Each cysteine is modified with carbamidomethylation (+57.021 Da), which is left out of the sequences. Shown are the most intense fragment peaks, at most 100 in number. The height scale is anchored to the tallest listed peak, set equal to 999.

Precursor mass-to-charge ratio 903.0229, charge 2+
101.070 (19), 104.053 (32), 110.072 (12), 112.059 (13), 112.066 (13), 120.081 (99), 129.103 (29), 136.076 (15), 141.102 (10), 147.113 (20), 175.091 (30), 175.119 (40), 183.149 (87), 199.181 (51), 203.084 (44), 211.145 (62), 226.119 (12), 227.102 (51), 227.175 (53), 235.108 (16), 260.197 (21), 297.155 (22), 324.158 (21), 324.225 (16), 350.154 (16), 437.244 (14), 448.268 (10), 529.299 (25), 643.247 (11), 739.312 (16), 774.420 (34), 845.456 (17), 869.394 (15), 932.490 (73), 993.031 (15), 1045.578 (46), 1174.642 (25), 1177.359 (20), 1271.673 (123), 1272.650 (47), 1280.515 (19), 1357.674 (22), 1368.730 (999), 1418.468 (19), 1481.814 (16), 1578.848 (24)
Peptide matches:
1. LIPLPPEISAGCGLVLR: near certain, 99%
Chemical formula: C82H141N21O22S | Cleavages seen: 10 of 16 | From protein: Putative Se/S carrier protein-like domain-containing protein (TPE_1193, S5ZZI4) | Position in protein: 32-48 | Order not fixed by the main ion series: G11-L16
Marked peaks: 175.119: y1 | 183.149: int(IP-CO) | 199.181: a2 | 211.145: int(IP) | 227.102: int(PE) | 227.175: b2 | 324.225: b3 | 774.420: y7 | 845.456: y8 | 932.490: y9 | 1045.578: y10 | 1174.642: y11 | 1271.673: y12 | 1368.730: y13 | 1481.814: y14 | 1578.848: y15

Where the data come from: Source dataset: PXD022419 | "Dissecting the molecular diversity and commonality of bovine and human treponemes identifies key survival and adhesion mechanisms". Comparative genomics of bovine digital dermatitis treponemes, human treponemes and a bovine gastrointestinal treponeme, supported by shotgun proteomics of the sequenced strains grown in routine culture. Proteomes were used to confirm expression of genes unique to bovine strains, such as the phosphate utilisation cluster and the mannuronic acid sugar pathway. Recorded for this sample: organism: Treponema pedis; material: cell pellet. Proteolysis was carried out with trypsin. The peptides were measured on Q Exactive.